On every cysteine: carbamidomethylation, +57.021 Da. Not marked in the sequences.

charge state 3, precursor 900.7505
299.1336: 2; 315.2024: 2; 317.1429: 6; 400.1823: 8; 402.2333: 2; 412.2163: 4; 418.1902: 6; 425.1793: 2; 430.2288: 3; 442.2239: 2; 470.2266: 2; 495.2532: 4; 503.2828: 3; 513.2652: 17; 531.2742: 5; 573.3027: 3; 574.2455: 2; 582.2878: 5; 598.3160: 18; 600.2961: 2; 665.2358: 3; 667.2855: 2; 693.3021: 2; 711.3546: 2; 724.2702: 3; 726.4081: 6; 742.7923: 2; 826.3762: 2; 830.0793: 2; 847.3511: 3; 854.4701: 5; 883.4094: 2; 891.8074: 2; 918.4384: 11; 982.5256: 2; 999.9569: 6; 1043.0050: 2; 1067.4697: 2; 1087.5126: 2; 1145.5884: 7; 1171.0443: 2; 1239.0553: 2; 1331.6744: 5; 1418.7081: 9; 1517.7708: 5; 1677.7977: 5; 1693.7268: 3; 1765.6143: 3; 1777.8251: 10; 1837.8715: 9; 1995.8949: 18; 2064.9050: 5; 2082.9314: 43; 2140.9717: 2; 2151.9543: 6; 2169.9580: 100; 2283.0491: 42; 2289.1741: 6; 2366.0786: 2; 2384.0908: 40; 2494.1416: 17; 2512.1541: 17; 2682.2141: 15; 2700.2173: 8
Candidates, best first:
- TSQTLSSCGTCVSWYQQKPGEAPK (firm)
Modifications: only the fixed ones
Calculated monoisotopic mass: 2699.2320 Da
Precursor mass error: -0.8 ppm
Explained intensity: 81%
Bonds covered: 17 of 23
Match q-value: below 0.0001
Annotation: 299.13 is b3-H2O, 315.20 is y3, 317.14 is b3, 400.18 is b4-H2O, 412.22 is int(KPGE), 418.19 is b4, 430.23 is int(SQTL), 503.28 is a5, 513.27 is b5-H2O, 531.27 is b5, 573.30 is y10 2+, 598.32 is y6, 600.30 is b6-H2O, 726.41 is y7, 847.35 is b8-H2O, 854.47 is y8, 918.44 is y16 2+, 982.53 is y9, 1145.59 is y10, 1331.67 is y11, 1418.71 is y12, 1517.77 is y13, 1677.80 is y14, 1995.89 is y17, 2064.91 is y18-H2O, 2082.93 is y18, 2151.95 is y19-H2O, 2169.96 is y19, 2283.05 is y20, 2366.08 is y21-H2O, 2384.09 is y21, 2494.14 is y22-H2O, 2512.15 is y22, 2700.22 is parent

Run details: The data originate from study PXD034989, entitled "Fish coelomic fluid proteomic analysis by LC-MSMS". The digest was prepared with trypsin. The instrument used was timsTOF Pro.